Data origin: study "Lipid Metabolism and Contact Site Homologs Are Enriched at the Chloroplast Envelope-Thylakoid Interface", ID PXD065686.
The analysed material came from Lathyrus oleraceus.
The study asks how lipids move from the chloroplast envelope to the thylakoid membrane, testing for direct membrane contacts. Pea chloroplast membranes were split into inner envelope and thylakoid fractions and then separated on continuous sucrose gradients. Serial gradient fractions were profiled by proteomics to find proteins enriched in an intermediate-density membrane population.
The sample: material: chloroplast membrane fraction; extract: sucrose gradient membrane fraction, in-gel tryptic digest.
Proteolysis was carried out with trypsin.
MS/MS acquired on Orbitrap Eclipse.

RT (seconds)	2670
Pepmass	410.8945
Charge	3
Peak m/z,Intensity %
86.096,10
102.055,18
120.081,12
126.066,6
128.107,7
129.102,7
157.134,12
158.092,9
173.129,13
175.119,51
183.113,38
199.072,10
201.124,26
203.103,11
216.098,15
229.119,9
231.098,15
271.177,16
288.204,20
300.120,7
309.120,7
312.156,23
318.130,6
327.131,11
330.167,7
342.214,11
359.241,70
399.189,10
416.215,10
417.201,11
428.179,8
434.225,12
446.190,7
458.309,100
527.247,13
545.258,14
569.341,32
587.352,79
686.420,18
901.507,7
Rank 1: VTESQVEVAIR
Reliability: high, 99%
Alternatives: -
Monoisotopic mass: 1229.6616 Da
Error: +0.1 ppm
Explained intensity: 87%
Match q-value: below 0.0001
Neutral mass: 1229.662 Da
Residues whose order the peaks leave open: V1-T2
Fragment annotation: immonium L/I at 86.096, immonium E at 102.055, y_1-NH3 at 158.092, a_2 at 173.129, y_1 at 175.119, b_2-H2O at 183.113, b_2 at 201.124, internal TE-CO at 203.103, internal SQ at 216.098, internal VE at 229.119, internal TE at 231.098, y_2-NH3 at 271.177, y_2 at 288.204, internal TES-H2O at 300.120, b_3-H2O at 312.156, internal TES at 318.130, b_3 at 330.167, y_3-NH3 at 342.214, y_3 at 359.241, b_4-H2O at 399.189, b_4 at 417.201, internal TESQ at 446.190, y_4 at 458.309, b_5-H2O at 527.247, b_5 at 545.258, y_5-H2O at 569.341, y_5 at 587.352, y_6 at 686.420, y_8 at 901.507